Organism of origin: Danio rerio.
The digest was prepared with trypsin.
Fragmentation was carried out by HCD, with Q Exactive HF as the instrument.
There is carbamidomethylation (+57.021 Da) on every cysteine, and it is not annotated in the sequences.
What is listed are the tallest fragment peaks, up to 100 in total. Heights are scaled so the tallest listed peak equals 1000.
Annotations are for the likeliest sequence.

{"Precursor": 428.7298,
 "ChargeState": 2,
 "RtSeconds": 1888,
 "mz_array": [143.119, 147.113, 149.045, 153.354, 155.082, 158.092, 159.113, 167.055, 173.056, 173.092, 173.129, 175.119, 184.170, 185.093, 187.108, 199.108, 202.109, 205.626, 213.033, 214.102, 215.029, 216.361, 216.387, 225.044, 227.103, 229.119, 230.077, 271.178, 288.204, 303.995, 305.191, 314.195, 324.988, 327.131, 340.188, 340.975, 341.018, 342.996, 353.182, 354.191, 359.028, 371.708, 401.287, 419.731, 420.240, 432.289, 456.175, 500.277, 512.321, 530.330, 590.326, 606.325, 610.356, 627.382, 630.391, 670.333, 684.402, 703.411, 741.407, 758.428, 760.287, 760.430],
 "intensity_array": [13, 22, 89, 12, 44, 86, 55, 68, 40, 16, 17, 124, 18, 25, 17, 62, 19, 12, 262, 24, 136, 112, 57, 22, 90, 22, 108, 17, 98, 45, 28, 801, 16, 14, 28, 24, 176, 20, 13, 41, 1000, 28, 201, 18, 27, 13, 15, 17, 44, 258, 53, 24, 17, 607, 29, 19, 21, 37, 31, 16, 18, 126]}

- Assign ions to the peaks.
  175.119 [y1 +R], 288.204 [y2 +I], 401.287 [y3 +I], 530.330 [y4 +E], 627.382 [y5 +P], 314.195 [y5(2+)], 371.708 [y6(2+) +D], 230.077 [b3 +GGD], 327.131 [b4 +P], 456.175 [b5 +E], 158.092 [y1-17], 271.178 [y2-17], 512.321 [y4-18], 610.356 [y5-17], 305.191 [y5-18(2+)], 173.056 [internal GD], 199.108 [internal PE-28], 227.103 [internal PE], 340.188 [internal PEI]

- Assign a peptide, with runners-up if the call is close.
  GGDPEIIR (almost certain, 99%)

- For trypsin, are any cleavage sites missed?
  It has none.

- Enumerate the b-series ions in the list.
  b3, b4 and b5.